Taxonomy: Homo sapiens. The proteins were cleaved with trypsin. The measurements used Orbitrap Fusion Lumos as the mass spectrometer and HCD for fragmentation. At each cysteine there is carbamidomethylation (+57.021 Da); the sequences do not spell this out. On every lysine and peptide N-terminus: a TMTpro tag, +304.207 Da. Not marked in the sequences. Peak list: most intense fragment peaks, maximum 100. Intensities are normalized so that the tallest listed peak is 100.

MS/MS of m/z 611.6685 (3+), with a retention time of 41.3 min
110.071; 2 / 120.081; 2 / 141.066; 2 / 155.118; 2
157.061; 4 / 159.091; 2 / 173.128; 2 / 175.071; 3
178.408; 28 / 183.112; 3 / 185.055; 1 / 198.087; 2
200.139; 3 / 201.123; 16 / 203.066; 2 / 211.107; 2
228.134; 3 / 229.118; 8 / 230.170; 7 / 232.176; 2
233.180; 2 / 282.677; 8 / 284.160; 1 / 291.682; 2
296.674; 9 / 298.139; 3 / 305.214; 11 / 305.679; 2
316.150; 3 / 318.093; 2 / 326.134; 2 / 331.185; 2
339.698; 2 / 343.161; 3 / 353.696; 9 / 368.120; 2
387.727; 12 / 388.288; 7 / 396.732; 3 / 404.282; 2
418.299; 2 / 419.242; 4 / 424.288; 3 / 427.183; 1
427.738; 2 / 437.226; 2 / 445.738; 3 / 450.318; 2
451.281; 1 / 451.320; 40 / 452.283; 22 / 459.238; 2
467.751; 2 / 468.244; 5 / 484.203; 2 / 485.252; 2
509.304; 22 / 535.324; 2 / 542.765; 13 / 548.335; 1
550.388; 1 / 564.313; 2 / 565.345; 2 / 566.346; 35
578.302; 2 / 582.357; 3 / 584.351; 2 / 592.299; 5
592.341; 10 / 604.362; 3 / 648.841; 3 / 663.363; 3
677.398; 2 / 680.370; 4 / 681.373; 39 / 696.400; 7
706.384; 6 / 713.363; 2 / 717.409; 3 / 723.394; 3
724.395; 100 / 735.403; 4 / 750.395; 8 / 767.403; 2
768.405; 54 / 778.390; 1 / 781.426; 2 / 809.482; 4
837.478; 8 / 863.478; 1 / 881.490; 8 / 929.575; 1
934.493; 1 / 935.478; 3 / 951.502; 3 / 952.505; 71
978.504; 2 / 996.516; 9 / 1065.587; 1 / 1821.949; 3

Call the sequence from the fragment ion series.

For the precursor at m/z 611.6685 in charge state 3+, the neutral mass is 1831.984 Da.

The y series goes from the C-terminus, and its starting value is water plus a proton (19.018):
y1 451.320: +432.302 = K(+304.21)
y2 566.346: +115.026 = D
y3 681.373: +115.027 = D
y4 768.405: +87.032 = S
y5 881.490: +113.085 = L/I
y6 996.516: +115.026 = D
From the last y ion to the intact peptide (MH+): 836.47 = an open gap

b-ion series, N-terminus onward, starting at 1.007 (a proton):
b1 452.283: +451.276 = F with the terminal +304.21
b2 509.304: +57.021 = G
b4 724.395: +215.091 = perhaps N + T, or Q + S (order unknown)
b5 837.478: +113.083 = L/I
b6 952.505: +115.027 = D
b7 1065.587: +113.082 = L/I

These steps get as far as FG<215.091>LDLSDDK, leaving the gaps open. Leu and Ile weigh the same, so both are written L.

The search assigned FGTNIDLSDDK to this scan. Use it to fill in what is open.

- TN: calculated 215.091, observed 215.091
The whole peptide comes to 1831.981 Da, against 1831.984 measured.

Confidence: almost certain
Fragment ions: 724.395 -> b4; 952.505 -> b6; 768.405 -> y4; 451.320 -> y1; 681.373 -> y3; 566.346 -> y2; 452.283 -> b1; 509.304 -> b2; 201.123 -> int. LS; 305.214 -> cleaved tag; 592.341 -> b3-H2O; 996.516 -> y6; 837.478 -> b5; 750.395 -> y4-H2O; 881.490 -> y5; 229.118 -> int. ID; 696.400 -> a4; 706.384 -> b4-H2O; 809.482 -> a5; 663.363 -> y3-H2O; 183.112 -> int. LS-H2O; 316.150 -> int. DLS; 935.478 -> b6-NH3; 200.139 -> int. NI-CO; 424.288 -> a1; 228.134 -> int. NI; 582.357 -> a3; 343.161 -> int. NID; 175.071 -> int. SD-CO; 298.139 -> int. DLS-H2O; 318.093 -> int. SDD; 978.504 -> y6-H2O; 120.081 -> immonium F; 203.066 -> int. SD; 173.128 -> int. LS-CO; 1065.587 -> b7; 934.493 -> b6-H2O; 548.335 -> y2-H2O; 863.478 -> y5-H2O; 185.055 -> int. SD-H2O